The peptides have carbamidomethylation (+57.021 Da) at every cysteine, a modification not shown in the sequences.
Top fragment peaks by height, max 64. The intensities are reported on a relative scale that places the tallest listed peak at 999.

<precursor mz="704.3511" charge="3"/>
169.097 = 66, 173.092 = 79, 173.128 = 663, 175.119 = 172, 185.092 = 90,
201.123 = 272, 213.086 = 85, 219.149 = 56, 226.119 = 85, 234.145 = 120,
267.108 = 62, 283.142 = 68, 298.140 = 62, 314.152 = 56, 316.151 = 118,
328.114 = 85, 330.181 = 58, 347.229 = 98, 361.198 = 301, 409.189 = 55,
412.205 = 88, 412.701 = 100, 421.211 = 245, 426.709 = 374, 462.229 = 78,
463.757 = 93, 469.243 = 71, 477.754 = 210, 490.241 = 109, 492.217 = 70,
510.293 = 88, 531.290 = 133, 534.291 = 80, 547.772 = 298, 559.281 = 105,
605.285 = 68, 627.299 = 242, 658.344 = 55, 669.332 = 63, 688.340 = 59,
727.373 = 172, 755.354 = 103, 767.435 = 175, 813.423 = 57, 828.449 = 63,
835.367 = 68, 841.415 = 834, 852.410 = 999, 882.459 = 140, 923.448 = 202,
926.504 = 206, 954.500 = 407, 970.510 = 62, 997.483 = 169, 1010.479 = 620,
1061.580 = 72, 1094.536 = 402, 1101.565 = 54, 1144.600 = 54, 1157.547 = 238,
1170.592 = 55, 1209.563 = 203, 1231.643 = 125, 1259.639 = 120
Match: TATREPANLFSAPQHEWR (99%)
Mods: none
Formula: C93H139N29O28
Explained intensity: 64%
Cleavages seen: 13 of 17
Precursor neutral mass: 2110.031 Da
Order not fixed by the main ion series: T1-A2, T3-E5, P6-A7
Ions assigned:
int PA 169.10
b2 173.09
y1 175.12
int PQ 226.12
int HE 267.11
int PAN 283.14
int EPA 298.14
y4++ 314.15
y2 361.20
b8-H2O++ 412.21
b8-NH3++ 412.70
b8++ 421.21
y6++ 426.71
y7++ 462.23
b9-NH3++ 469.24
b9++ 477.75
y3 490.24
int PQHE 492.22
a5 531.29
b5 559.28
y4 627.30
b7 727.37
y5 755.35
a8 813.42
b8 841.42
y6 852.41
y7 923.45
a9 926.50
b9 954.50
y8 1010.48
b10 1101.57
y9 1157.55
b11-H2O 1170.59
a12 1231.64
b12 1259.64
Apparently also in the isolation window: SIDPDDGSLYLSK/2 at m/z 705.35, with b2 201.12, y2 234.15, b3 316.15, y3 347.23, y4 510.29, y7 767.44, y8 882.46, y9 997.48, y10 1094.54, y11 1209.56

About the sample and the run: Species in the dataset: Alteromonas macleodii and Ruegeria pomeroyi DSS-3. The sample: strain: DSS-3; material: cells; medium: glucose + acetate. Proteolysis was carried out with trypsin. Mass spectrometer used: Orbitrap Fusion.